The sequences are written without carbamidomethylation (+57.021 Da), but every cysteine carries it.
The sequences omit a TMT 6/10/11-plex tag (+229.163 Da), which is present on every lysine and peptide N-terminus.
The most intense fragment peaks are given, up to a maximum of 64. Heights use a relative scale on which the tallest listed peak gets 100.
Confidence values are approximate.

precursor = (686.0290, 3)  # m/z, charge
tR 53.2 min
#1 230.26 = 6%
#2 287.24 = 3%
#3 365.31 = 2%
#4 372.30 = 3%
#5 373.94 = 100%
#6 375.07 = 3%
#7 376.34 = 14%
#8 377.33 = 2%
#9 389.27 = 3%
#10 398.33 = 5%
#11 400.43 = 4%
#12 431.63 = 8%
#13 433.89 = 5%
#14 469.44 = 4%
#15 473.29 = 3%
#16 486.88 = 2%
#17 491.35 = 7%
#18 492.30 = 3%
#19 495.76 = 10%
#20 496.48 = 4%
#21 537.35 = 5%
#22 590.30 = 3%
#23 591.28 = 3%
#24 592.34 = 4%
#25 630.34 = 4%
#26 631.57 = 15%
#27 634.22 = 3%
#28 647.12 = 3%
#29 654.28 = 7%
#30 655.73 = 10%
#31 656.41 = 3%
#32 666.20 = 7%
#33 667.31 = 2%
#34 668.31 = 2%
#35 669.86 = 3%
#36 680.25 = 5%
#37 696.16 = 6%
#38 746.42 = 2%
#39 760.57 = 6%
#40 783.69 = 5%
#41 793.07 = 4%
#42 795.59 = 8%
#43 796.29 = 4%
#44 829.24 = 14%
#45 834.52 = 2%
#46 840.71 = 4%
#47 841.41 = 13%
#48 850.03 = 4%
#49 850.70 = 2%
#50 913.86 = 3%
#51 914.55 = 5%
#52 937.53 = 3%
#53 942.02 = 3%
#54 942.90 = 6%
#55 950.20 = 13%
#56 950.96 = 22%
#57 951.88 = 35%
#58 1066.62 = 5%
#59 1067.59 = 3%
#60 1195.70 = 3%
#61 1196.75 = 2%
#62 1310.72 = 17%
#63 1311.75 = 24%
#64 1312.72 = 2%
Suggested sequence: GIHEEAAEEDVRDK [99%]
Formula: C81[13C]8H144N22[15N]2O31
Monoisotopic mass: 2055.0638 Da
Precursor mass error: +0.6 ppm
Share of listed intensity explained: 49%
Bonds covered: 10 of 13
Protein match: RNA-binding protein Y14 (PAPYR_4003, A0ABQ8UN98)
Location: 57-70
Species: Paratrimastix pyriformis
Measured neutral mass: 2055.065 Da
Residues the ladder does not order: V11-R12
Explained peaks: 287.24: b1 | 372.30: a2 | 373.94: y7^3 or y4^2 | 376.34: y1 | 377.33: y1 isotope | 400.43: b2 | 469.44: b7^2 | 491.35: y2 | 492.30: y2 isotope | 495.76: y6^2 | 537.35: b3 | 631.57: y9^2 | 655.73: b10^2 | 760.57: y11^2 | 795.59: b5 | 829.24: y12^2 | 937.53: b7 | 1066.62: b8 | 1067.59: b8 isotope | 1195.70: b9 | 1196.75: b9 isotope | 1310.72: b10

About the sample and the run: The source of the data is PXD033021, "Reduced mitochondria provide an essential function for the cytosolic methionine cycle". Sample species: Paratrimastix pyriformis. Conditions of this sample: material: cells; tmt channels: differential centrifugation subcellular fractions (LOPIT). Peptides were generated by digestion with trypsin. Recorded with CID fragmentation (instrument: Orbitrap Fusion). Fragments were measured at unit resolution, so match them within 0.5 m/z.